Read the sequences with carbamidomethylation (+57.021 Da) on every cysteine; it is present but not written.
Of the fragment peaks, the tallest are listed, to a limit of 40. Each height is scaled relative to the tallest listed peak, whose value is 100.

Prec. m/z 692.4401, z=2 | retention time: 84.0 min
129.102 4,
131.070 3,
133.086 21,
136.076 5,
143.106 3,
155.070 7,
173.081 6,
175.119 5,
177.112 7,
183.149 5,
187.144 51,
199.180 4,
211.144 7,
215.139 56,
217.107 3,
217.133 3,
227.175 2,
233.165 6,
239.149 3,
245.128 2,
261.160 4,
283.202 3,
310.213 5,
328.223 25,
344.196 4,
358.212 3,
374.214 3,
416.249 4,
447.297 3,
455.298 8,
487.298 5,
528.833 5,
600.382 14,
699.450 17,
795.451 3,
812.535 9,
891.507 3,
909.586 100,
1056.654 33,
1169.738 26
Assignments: 175.119: y1 +R, 374.214: y3 +AQ, 487.298: y4 +L, 600.382: y5 +I, 699.450: y6 +V, 812.535: y7 +L, 909.586: y8 +P, 455.298: y8++, 1056.654: y9 +F, 528.833: y9++, 1169.738: y10 +I, 215.139: b2 +TI, 328.223: b3 +I, 310.213: b3-H2O, 187.144: a2, 183.149: int PL-CO, 199.180: int II-CO, 211.144: int PL, 217.133: int FP-CO, 227.175: int II, 233.165: int IF-CO, 245.128: int FP, 261.160: int IF, 358.212: int IFP
Leading candidate: TIIFPLVILAQR (prob. 0.99)
Monoisotopic mass: 1382.8650 Da | Error: +0.5 ppm | Intensity explained: 84% | Protein match: BcDNA.GH02220 (OXA1L, Q9Y171) | Location: 165-176 | Order not shown by the fragments: T1-I2, A10-Q11

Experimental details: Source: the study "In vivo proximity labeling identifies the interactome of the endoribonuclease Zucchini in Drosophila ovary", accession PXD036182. The sample was prepared from Drosophila melanogaster. TurboID proximity labeling in Drosophila ovaries was used to map the proximal proteome of the piRNA biogenesis endoribonuclease Zucchini (Zuc). Biotinylated peptides from ovaries expressing Zuc-TurboID were compared with a control TurboID construct, here a nuclear export signal (NES) TurboID. The sample: material: ovary; extract: streptavidin-enriched biotinylated peptides. The digestion used trypsin. Recorded with HCD fragmentation (instrument: Orbitrap Eclipse).